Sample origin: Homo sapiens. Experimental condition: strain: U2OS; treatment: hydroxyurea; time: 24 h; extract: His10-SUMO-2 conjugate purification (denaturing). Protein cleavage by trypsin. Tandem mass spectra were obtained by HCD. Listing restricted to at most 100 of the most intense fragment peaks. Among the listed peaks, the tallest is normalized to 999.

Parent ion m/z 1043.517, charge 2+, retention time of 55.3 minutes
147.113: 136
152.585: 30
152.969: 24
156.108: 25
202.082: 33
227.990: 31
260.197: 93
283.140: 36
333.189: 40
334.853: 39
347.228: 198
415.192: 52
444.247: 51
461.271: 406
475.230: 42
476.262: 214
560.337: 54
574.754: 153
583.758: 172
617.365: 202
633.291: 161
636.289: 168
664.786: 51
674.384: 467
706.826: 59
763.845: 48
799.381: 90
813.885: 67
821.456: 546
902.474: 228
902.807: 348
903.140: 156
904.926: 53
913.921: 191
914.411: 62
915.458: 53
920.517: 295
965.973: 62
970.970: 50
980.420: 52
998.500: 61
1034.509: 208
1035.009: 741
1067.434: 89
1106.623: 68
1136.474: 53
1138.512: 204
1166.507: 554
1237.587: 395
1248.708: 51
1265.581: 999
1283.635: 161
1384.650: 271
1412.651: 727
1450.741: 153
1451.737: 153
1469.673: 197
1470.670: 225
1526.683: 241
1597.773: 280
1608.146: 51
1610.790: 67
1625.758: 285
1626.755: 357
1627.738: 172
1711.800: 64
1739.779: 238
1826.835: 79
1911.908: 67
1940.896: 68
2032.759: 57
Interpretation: VGYRC(+57.02)PSC(+57.02)SVVFGGVNSIK
Conf.: confident
Modifications: carbamidomethylation on C5 and carbamidomethylation on C8 | Chemical formula: C90H144N26O27S2 | Calculated mass: 2085.0136 Da | Source protein: Zinc finger protein 687 (ZNF687, Q8N1G0) | Location: 762-780 | Taxon: Homo sapiens
Marked peaks:
147.113 y1+
202.082 int NS
260.197 y2+
347.228 y3+
444.247 y4-NH3+
461.271 y4+
476.262 b4+
560.337 y5+
574.754 b10-H2O++
583.758 b10++
617.365 y6+
633.291 b11++
636.289 b5+
674.384 y7+
706.826 b12++
763.845 b14++
821.456 y8+
904.926 b17-H2O++
913.921 b17++
920.517 y9+
980.420 b8+
1034.509 p-H2O++
1035.009 p-NH3++
1067.434 b9+
1106.623 y11+
1138.512 a10+
1166.507 b10+
1237.587 a11+
1265.581 b11+
1384.650 a12+
1412.651 b12+
1450.741 y14+
1451.737 y14+ M+1
1469.673 b13+
1470.670 b13+ M+1
1526.683 b14+
1597.773 a15+
1610.790 y15+
1625.758 b15+
1626.755 b15+ M+1
1711.800 a16+
1739.779 b16+
1826.835 b17+
1911.908 y17-H2O+